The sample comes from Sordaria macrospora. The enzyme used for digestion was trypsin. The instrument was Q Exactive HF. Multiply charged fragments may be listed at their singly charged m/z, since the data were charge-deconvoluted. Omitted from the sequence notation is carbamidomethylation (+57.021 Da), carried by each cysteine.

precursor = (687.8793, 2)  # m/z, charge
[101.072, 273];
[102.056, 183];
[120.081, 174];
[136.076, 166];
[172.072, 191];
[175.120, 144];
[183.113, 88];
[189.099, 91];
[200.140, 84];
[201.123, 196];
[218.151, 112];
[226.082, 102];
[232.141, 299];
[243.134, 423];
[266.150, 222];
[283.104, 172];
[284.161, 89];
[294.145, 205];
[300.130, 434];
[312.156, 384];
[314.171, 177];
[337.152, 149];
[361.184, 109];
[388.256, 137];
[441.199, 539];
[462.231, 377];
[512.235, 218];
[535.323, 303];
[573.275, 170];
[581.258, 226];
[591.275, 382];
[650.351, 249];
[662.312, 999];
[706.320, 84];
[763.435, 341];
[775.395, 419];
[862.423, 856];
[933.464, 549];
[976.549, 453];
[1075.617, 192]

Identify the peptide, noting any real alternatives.
GNQVNVIDFGLAK (highly likely, 90%)

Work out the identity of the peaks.
mz,ion
218.15,y2
388.26,y4
535.32,y5
650.35,y6
763.44,y7
976.55,y9
1075.62,y10
172.07,b2
300.13,b3
200.14,y2-H2O
201.12,y2-NH3
283.10,b3-NH3
101.07,imm Q
120.08,imm F

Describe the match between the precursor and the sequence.
Theoretical m/z 687.8724; mass error +10.0 ppm.

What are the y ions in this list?
y2, y4, y5, y6, y7, y9 and y10.

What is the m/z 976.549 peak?
The signal at m/z 976.549 is annotated y9: the last 9 residues (NVIDFGLAK), charge 1+.

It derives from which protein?
non-specific serine/threonine protein kinase (SMACR_01363, A0A8S8ZYD9), residues 145 to 157.